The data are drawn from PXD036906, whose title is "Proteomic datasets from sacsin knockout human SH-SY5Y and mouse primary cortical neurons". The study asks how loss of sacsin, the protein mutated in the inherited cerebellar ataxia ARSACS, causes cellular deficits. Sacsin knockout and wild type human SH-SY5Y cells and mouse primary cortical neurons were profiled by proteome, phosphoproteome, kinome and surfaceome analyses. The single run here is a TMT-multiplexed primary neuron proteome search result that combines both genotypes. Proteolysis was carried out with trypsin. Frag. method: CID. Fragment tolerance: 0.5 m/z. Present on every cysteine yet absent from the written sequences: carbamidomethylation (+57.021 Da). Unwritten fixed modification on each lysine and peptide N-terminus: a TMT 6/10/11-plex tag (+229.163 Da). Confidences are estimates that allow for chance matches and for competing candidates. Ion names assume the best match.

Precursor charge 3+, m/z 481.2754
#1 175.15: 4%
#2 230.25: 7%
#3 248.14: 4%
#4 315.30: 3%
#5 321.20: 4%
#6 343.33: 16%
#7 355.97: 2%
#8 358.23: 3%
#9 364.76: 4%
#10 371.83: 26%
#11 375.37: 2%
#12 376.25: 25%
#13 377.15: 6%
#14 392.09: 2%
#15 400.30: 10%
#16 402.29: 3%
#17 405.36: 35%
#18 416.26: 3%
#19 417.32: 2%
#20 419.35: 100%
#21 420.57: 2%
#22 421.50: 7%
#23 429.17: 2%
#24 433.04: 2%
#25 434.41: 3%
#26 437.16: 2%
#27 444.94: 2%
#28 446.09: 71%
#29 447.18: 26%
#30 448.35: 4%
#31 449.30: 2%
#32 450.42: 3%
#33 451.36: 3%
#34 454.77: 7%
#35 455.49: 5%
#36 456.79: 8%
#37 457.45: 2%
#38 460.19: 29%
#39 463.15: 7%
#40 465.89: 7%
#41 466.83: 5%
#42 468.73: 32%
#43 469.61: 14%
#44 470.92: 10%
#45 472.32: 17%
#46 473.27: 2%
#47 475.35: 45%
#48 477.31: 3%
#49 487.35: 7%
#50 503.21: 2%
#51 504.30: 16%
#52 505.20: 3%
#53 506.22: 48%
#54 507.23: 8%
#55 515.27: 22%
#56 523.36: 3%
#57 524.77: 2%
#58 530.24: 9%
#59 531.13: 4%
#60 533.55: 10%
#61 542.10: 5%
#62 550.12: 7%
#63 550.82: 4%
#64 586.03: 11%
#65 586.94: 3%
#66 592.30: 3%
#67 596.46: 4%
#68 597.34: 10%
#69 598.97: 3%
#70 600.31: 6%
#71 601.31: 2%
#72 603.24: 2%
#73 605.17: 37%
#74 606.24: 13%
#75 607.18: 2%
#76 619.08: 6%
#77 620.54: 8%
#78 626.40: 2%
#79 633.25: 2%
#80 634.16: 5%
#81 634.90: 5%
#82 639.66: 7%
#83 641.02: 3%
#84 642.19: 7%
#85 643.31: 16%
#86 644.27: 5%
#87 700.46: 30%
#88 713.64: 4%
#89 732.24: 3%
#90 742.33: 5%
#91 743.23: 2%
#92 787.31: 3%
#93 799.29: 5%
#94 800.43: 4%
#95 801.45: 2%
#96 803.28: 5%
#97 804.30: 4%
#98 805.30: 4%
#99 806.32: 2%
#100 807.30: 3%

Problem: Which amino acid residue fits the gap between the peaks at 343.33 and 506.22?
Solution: Peak-to-peak difference 162.89; matches tyrosine (Y), residue mass 163.06.

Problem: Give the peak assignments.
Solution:
y1 +R 175.15
y3 +PA 343.33
y4 +Y 506.22
y5 +V 605.17
y6 +H 742.33
y6^2+ 371.83
y7 +G 799.29
y7^2+ 400.30
y8^2+ +I 456.79
b2 +TA 402.29
b3 +Q 530.24
b4 +I 643.31
b5 +G 700.46
b6^2+ +H 419.35
b7^2+ +V 468.73
b7-NH3^2+ or b7-H2O^2+ 460.19
precursor-H2O^3+ 475.35
y4 iso1 507.23
b3 iso1 531.13
y5 iso1 606.24
b4 iso1 644.27
y6 iso1 743.23

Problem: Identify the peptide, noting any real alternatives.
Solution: TAQIGHVYPAR - very high

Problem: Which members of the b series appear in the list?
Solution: b2, b3, b4, b5, b6 and b7.

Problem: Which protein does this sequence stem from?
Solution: Low-density lipoprotein receptor-related protein 8 (Lrp8, B1AXJ5), residues 875 to 885.

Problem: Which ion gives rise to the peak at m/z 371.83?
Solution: m/z 371.83 represents y6^2+, namely the last 6 residues (HVYPAR), charge 2+.

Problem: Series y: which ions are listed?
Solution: y1, y3, y4, y5, y6, y7 and y8.